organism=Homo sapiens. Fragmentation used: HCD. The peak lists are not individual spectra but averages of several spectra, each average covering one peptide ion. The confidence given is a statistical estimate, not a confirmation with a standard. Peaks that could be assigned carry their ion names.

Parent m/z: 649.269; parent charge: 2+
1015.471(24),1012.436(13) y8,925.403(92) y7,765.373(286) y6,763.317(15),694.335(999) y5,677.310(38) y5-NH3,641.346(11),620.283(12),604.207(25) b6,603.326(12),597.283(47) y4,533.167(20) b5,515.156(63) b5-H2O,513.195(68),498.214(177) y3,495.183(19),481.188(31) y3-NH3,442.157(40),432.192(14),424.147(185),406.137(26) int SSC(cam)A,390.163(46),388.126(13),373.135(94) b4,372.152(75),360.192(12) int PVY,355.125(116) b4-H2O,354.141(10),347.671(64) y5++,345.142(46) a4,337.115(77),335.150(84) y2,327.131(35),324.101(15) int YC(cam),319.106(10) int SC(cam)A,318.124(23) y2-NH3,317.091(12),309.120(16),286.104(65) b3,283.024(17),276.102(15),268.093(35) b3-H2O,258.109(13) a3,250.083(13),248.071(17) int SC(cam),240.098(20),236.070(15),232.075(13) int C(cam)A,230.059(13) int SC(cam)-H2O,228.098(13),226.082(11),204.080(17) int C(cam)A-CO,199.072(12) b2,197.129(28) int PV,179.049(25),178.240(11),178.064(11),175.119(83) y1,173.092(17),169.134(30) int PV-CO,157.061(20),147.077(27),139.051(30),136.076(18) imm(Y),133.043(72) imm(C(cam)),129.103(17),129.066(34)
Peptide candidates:
* Q(pyro)SSSC(cam)APVYC(cam)R - confident, 99%
Modified residues: cyclisation to pyroglutamate on Q1, carbamidomethylation on C5 and carbamidomethylation on C10; Intensity explained: 73%; Bond coverage: 9 of 10